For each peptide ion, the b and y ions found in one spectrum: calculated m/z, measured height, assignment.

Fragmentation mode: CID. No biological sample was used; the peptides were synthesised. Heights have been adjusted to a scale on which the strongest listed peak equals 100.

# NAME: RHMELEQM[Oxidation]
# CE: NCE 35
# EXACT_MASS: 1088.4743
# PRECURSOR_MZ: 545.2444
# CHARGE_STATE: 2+
536.238, 100 "y4"
796.322, 79 "y6"
667.334, 62 "b5"
924.436, 59 "b7"
294.112, 40 "y2"
462.721, 40 "b7^2"
554.250, 28 "b4"
425.208, 23 "b3"
166.053, 19 "y1"
423.154, 9 "y3"
665.281, 8 "y5"
398.692, 7 "b6^2"
277.629, 3 "b4^2"
334.171, 2 "b5^2"
467.194, 2 "y7^2"

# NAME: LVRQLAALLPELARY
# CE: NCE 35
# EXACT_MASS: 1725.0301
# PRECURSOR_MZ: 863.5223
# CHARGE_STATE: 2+
978.646, 100 "b9"
748.399, 72 "y6"
1204.741, 62 "b11"
1116.641, 50 "y10"
522.303, 48 "y4"
1357.784, 39 "y12"
772.985, 38 "b14^2"
1045.604, 37 "y9"
1229.725, 29 "y11"
974.567, 28 "y8"
752.478, 20 "b7"
865.562, 18 "b8"
369.261, 17 "b3"
757.446, 17 "y13^2"
681.441, 11 "b6"
1388.862, 11 "b13"
523.306, 10 "y9^2"
1317.825, 8 "b12"
806.980, 7 "y14^2"
497.319, 6 "b4"
610.404, 6 "b5"
651.346, 4 "y5"
338.182, 3 "y2"
409.219, 3 "y3"
1075.699, 3 "b10"
489.827, 2 "b9^2"
602.874, 2 "b11^2"
694.935, 2 "b13^2"
433.285, 1 "b8^2"
659.416, 1 "b12^2"

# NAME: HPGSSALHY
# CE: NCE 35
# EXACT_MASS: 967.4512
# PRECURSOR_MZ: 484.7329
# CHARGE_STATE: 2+
416.203, 100 "y8^2"
394.196, 83 "b8^2"
235.119, 66 "b2"
734.347, 60 "y7"
650.326, 34 "b7"
831.400, 34 "y8"
319.140, 22 "y2"
466.204, 18 "b5"
325.666, 8 "b7^2"
182.081, 7 "y1"
787.385, 6 "b8"
677.325, 5 "y6"
432.224, 4 "y3"
379.172, 2 "b4"
537.242, 2 "b6"
590.293, 2 "y5"
503.261, 1 "y4"

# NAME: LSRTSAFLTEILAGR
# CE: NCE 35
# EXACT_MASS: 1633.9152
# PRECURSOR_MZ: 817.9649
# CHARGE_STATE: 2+
1106.584, 100 "b10"
529.346, 80 "y5"
1278.705, 76 "y12"
1019.588, 64 "y9"
759.436, 59 "y7"
1177.658, 54 "y11"
872.520, 51 "y8"
1090.625, 42 "y10"
717.907, 32 "y13^2"
1219.668, 29 "b11"
658.388, 25 "y6"
761.423, 24 "y14^2"
763.410, 23 "b7"
876.494, 22 "b8"
1460.811, 22 "b14"
357.224, 20 "b3"
1332.752, 19 "b12"
416.262, 18 "y4"
545.304, 15 "b5"
977.541, 13 "b9"
616.341, 10 "b6"
1403.789, 10 "b13"
303.178, 8 "y3"
553.796, 8 "b10^2"
458.272, 7 "b4"
510.298, 6 "y9^2"
610.338, 6 "b11^2"
489.274, 4 "b9^2"
545.816, 4 "y10^2"
589.332, 4 "y11^2"
702.398, 4 "b13^2"
382.208, 3 "b7^2"
666.880, 3 "b12^2"
730.909, 3 "b14^2"
380.222, 2 "y7^2"
1434.806, 2 "y13"
232.140, 1 "y2"
438.751, 1 "b8^2"
639.856, 1 "y12^2"

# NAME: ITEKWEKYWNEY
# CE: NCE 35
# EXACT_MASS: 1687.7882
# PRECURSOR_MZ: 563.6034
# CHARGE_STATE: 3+
754.364, 100 "b11^2"
737.836, 21 "y10^2"
788.359, 21 "y11^2"
689.843, 11 "b10^2"
182.081, 8 "y1"
632.822, 7 "b9^2"
787.398, 4 "b6"
215.139, 2 "b2"
539.782, 2 "b8^2"
425.167, 1 "y3"
458.250, 1 "b7^2"
472.277, 1 "b4"
774.309, 1 "y5"

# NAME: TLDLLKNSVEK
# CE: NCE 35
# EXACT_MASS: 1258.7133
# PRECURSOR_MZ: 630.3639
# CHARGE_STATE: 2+
523.298, 100 "y9^2"
704.394, 78 "y6"
817.478, 59 "y7"
1045.589, 56 "y9"
576.299, 44 "y5"
330.166, 42 "b3"
930.562, 27 "y8"
579.840, 20 "y10^2"
443.250, 18 "b4"
465.785, 16 "y8^2"
1113.615, 16 "b10"
556.334, 14 "b5"
215.139, 12 "b2"
984.572, 12 "b9"
276.155, 8 "y2"
462.256, 8 "y4"
557.311, 6 "b10^2"
409.243, 5 "y7^2"
798.472, 5 "b7"
885.504, 5 "b8"
342.718, 4 "b6^2"
375.224, 3 "y3"
492.790, 3 "b9^2"
399.740, 2 "b7^2"
684.429, 2 "b6"
352.701, 1 "y6^2"